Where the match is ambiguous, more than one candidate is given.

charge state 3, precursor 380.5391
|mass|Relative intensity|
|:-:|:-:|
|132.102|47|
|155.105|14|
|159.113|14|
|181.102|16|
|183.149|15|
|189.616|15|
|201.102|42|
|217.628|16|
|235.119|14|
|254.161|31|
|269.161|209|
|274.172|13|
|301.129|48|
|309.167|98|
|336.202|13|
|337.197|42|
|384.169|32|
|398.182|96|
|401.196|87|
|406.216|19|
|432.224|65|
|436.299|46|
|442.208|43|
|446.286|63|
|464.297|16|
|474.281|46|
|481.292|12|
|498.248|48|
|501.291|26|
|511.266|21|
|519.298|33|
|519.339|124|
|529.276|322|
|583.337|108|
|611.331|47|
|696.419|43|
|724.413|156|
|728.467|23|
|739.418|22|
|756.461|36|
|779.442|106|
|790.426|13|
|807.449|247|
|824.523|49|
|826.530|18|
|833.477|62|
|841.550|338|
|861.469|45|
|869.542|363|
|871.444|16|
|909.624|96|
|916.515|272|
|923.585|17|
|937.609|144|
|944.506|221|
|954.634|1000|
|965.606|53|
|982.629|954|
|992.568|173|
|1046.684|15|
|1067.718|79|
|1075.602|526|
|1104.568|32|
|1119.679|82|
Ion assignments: 132.10 y1 | 269.16 y2 | 432.22 y3 | 529.28 y4 | 739.42 y6 | 992.57 y8 | 401.20 b3 | 201.10 b3^2 | 498.25 b4 | 611.33 b5 | 871.44 b7 | 511.27 y4-H2O | 337.20 b3-CH4SO | 384.17 b3-NH3 | 807.45 b7-CH4SO | 944.51 b8-CH4SO | 583.34 a5
Candidate peptides:
1. M[Oxidation]PRPLPYHL (prob. 99%)
Molecular formula: C53H82N14O12S | Precursor mass error: -0.2 ppm | Share of listed intensity explained: 25% | Bonds covered: 7 of 8 | From protein: Rho GTPase-activating protein 30 (ARHGAP30, Q7Z6I6) | Residues: 245-253 | Taxon: Homo sapiens | Residues whose order the peaks leave open: P2-R3

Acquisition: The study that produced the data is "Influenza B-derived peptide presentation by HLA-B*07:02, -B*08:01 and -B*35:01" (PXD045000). Species of origin: Homo sapiens. Sample details: strain: C1R.B*07:02; material: B-lymphoblastoid cells; genotype: transfected with HLA-B*07:02; treatment: uninfected; extract: HLA class I peptides immunopurified with W6/32 antibody; fraction: pool 1. The experiment did not involve protease digestion of the sample. MS used: Q Exactive.